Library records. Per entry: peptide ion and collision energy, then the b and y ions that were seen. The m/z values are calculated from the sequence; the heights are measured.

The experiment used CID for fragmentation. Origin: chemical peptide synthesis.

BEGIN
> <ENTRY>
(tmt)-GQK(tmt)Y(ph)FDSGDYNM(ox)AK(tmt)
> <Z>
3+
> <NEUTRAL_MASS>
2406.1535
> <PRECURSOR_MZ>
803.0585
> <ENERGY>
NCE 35
Product m/z | abundance (%) | Annotation
287.1917 | 2 | b1
376.2757 | 6 | y1
415.2502 | 1 | b2
447.3128 | 7 | y2
508.2726 | 2 | b4++
581.8068 | 6 | b5++
594.3483 | 3 | y3
639.3202 | 100 | b6++
682.8362 | 5 | b7++
708.3912 | 4 | y4
711.3470 | 3 | b8++
768.8604 | 76 | b9++
772.5081 | 9 | b3
850.3921 | 12 | b10++
871.4545 | 19 | y5
907.4136 | 13 | b11++
980.9313 | 5 | b12++
986.4814 | 2 | y6
996.9626 | 3 | y12++
1016.4498 | 3 | b13++
1043.5029 | 4 | y7
1130.5349 | 23 | y8
1245.5619 | 2 | y9
1277.6332 | 1 | b6
END

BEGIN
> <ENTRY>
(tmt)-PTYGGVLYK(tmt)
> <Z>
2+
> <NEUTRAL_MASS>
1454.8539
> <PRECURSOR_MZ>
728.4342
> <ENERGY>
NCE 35
Product m/z | abundance (%) | Annotation
376.2757 | 67 | y1
428.2707 | 28 | b2
539.3391 | 80 | y2
591.3340 | 39 | b3
648.3555 | 27 | b4
652.4232 | 68 | y3
705.3769 | 35 | b5
751.4915 | 13 | y4
804.4453 | 61 | b6
808.5130 | 30 | y5
865.5345 | 100 | y6
917.5294 | 58 | b7
1028.5978 | 42 | y7
1080.5928 | 39 | b8
1129.6455 | 21 | y8
END

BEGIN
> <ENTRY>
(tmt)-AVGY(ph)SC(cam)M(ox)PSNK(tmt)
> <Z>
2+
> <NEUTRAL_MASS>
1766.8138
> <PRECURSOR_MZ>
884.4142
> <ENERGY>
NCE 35
Product m/z | abundance (%) | Annotation
301.2073 | 29 | b1
376.2757 | 51 | y1
400.2757 | 54 | b2
411.2231 | 4 | y5++
457.2972 | 18 | b3
490.3187 | 16 | y2
491.2384 | 11 | y6++
577.3507 | 9 | y3
656.2692 | 23 | y8++
674.4034 | 100 | y4
684.7800 | 20 | y9++
700.3268 | 30 | b4
734.3141 | 20 | y10++
787.3589 | 26 | b5
821.4388 | 85 | y5
947.3895 | 24 | b6
981.4695 | 10 | y6
1068.5016 | 34 | y7
1094.4249 | 53 | b7
1278.5098 | 13 | b9
1311.5312 | 6 | y8
1368.5526 | 37 | y9
1392.5526 | 23 | b10
1467.6211 | 16 | y10
END

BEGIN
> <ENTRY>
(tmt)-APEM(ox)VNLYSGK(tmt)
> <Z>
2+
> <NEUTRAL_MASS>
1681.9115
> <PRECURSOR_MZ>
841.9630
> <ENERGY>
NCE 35
Product m/z | abundance (%) | Annotation
301.2073 | 100 | b1
520.3292 | 100 | y3
683.3926 | 100 | y4
691.8630 | 100 | y10++
796.4766 | 100 | y5
910.5195 | 100 | y6
1382.7188 | 100 | y10
END

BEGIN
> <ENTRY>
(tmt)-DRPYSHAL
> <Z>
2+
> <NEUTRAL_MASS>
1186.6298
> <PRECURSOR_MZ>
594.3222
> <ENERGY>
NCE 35
Product m/z | abundance (%) | Annotation
295.6503 | 1 | y5++
340.1979 | 5 | y3
344.1767 | 2 | y6++
345.1971 | 21 | b1
381.2108 | 3 | b4++
424.7268 | 5 | b5++
427.2299 | 3 | y4
493.2563 | 93 | b6++
501.2982 | 11 | b2
528.7748 | 100 | b7++
687.3461 | 11 | y6
761.4144 | 5 | b4
843.4471 | 22 | y7
848.4464 | 4 | b5
985.5053 | 6 | b6
END

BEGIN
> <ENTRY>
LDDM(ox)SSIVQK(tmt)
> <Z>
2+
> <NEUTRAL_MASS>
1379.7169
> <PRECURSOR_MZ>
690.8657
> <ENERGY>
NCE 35
Product m/z | abundance (%) | Annotation
344.1452 | 3 | b3
376.2757 | 43 | y1
445.7791 | 2 | y6++
491.1806 | 7 | b4
504.3343 | 79 | y2
519.2968 | 4 | y7++
576.8102 | 12 | y8++
578.2126 | 8 | b5
603.4027 | 100 | y3
634.3237 | 3 | y9++
665.2447 | 8 | b6
716.4868 | 21 | y4
778.3287 | 27 | b7
803.5188 | 14 | y5
877.3972 | 25 | b8
890.5508 | 13 | y6
1005.4557 | 17 | b9
1037.5863 | 2 | y7
1152.6132 | 1 | y8
END